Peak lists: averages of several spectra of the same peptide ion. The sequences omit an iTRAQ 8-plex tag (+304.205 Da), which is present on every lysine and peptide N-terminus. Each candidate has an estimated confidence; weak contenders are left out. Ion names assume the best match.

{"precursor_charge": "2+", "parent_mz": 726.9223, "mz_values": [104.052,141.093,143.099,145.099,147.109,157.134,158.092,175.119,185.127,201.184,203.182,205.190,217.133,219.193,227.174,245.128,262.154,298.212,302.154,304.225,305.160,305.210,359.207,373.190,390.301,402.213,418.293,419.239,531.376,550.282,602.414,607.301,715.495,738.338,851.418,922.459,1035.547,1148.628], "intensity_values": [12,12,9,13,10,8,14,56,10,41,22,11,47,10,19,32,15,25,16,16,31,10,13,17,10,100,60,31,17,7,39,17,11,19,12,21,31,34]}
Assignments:
y1: 175.12
y3: 419.24
y4: 550.28
y5: 607.30
y6: 738.34
y7: 851.42
y8: 922.46
y9: 1035.55
b1: 418.29
b2: 531.38
b3: 602.41
b4: 715.50
y1-NH3: 158.09
y2-NH3: 305.16
y3-NH3: 402.21
a1: 390.30
int(LA-CO): 157.13
int(LA): 185.13
int(LM-CO): 217.13
int(LM): 245.13
int(LAL): 298.21
int(LMG): 302.15
int(ALMG): 373.19
immonium M: 104.05
cleaved tag: 305.21
Sequence: LLALMGMPFR
Confidence: 0.99
Elemental formula: C60[13C]7H113N16[15N]O14S2
Bond coverage: 8 of 9
Taxon: Arabidopsis thaliana
Residues the ladder does not order: P8-F9

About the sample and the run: The sample derives from Arabidopsis thaliana. Fragmentation by HCD.